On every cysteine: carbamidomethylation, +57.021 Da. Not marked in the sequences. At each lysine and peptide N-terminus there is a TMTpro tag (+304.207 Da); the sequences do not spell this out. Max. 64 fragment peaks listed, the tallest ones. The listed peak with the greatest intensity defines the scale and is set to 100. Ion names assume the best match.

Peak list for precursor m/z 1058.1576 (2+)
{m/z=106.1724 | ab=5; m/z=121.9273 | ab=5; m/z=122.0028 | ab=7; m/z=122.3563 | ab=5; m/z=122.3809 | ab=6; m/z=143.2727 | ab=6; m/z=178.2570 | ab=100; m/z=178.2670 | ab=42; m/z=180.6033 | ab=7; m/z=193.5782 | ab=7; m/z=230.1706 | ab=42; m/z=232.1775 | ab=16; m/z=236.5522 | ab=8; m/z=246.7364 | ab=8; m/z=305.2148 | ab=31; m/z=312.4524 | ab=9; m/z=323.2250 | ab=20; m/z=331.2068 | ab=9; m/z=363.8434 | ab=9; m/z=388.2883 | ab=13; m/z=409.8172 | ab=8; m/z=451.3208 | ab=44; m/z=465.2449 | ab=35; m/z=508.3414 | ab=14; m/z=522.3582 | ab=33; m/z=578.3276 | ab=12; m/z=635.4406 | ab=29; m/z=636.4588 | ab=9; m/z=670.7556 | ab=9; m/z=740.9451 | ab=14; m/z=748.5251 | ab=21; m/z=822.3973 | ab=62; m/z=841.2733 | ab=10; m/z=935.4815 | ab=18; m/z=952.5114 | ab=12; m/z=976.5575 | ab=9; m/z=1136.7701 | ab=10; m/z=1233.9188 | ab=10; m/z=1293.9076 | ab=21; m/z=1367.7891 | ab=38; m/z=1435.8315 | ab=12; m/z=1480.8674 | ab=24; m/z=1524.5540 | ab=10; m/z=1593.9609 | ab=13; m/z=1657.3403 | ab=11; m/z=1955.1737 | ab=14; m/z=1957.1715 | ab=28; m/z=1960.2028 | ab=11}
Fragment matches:
y1 +K 451.3208
y2 +A 522.3582
y3 +L 635.4406
y4 +L 748.5251
y6 +LK 1293.9076
b1 +C 465.2449
b2 +I 578.3276
b4 +ED 822.3973
b5 +L 935.4815
b6 +K 1367.7891
b7 +L 1480.8674
b7^2 740.9451
b8 +L 1593.9609
cleaved tag 305.2148
Hits:
#1 CIEDLKLLAK, 99%
Formula: C77[13C]21H170N16[15N]6O25S; Share of listed intensity explained: 44%; Backbone bonds with an ion: 8 of 9; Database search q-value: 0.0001; From protein: ATP synthase peripheral stalk subunit b, mitochondrial (Atp5pb, Q9CQQ7); Protein positions: 239-248; Precursor neutral mass: 2114.301 Da; Order not fixed by the main ion series: E3-D4

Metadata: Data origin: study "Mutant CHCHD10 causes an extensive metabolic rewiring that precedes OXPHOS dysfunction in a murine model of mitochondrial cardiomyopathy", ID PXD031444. Biological source: Mus musculus. The sample: material: heart. Proteins were digested with trypsin. The instrument was Orbitrap Fusion Lumos, and the fragmentation method was HCD.